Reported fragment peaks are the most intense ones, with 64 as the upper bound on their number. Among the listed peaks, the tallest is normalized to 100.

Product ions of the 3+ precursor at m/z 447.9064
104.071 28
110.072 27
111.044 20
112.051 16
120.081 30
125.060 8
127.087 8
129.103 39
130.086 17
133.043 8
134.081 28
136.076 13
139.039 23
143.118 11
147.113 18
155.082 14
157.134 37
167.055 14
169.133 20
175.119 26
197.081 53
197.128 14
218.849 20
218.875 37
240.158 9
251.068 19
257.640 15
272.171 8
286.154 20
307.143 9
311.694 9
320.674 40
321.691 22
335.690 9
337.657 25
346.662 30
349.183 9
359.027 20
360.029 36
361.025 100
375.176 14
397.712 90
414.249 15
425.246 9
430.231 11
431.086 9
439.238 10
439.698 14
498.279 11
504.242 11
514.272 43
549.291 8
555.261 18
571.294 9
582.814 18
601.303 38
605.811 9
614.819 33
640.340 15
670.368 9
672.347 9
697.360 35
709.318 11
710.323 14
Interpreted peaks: 175.12 = y1 +R, 514.27 = y4 +PNQ, 257.64 = y4(2+), 601.30 = y5 +S, 672.35 = y6 +A, 614.82 = y11(2+), 571.29 = b5, 286.15 = b5(2+), 670.37 = b6 +V, 335.69 = b6(2+), 582.81 = y11-CH4SO(2+), 605.81 = y11-H2O(2+), 143.12 = a2
Peptide matches: {"IGRPM(ox)VASPNQR": "99%"}
Theoretical neutral mass: 1340.6983 Da
Matched intensity: 18%
Bonds covered: 6 of 11
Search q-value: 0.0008
Organism: Homo sapiens
Observed mass: 1340.697 Da
Order not shown by the fragments: G2-M5, P9-Q11

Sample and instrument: The biological material was derived from Homo sapiens. Digestion was done with trypsin. Fragmentation by HCD; spectra measured on Q Exactive HF.